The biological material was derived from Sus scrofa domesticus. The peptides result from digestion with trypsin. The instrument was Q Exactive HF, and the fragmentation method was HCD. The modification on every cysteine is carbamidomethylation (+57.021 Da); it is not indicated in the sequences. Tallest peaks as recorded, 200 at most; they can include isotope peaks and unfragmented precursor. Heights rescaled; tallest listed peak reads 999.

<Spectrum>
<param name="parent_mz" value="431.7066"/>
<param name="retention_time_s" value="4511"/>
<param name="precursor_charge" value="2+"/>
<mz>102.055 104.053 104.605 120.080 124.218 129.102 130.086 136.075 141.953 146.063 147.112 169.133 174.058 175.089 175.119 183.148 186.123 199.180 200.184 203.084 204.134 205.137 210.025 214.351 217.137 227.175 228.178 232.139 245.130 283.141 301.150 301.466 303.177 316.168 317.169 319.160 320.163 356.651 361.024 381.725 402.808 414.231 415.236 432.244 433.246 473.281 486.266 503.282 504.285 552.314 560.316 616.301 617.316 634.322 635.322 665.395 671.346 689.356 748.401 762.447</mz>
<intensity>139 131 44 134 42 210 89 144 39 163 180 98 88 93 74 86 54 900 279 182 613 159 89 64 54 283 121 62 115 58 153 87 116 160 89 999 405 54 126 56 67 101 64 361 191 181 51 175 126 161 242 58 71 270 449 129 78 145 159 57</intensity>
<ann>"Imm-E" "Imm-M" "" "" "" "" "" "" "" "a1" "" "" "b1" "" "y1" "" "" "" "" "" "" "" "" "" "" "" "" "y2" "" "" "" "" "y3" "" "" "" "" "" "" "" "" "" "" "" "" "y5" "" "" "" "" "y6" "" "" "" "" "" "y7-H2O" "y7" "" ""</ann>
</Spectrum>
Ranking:
1. (ac)-MESGLAGR, confident
PTMs: acetylation on the N-terminus; Theoretical neutral mass: 861.4015 Da; Error: -3.2 ppm; Explained intensity: 14%; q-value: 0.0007; Observed mass: 861.399 Da; Order taken from the database: G4-L5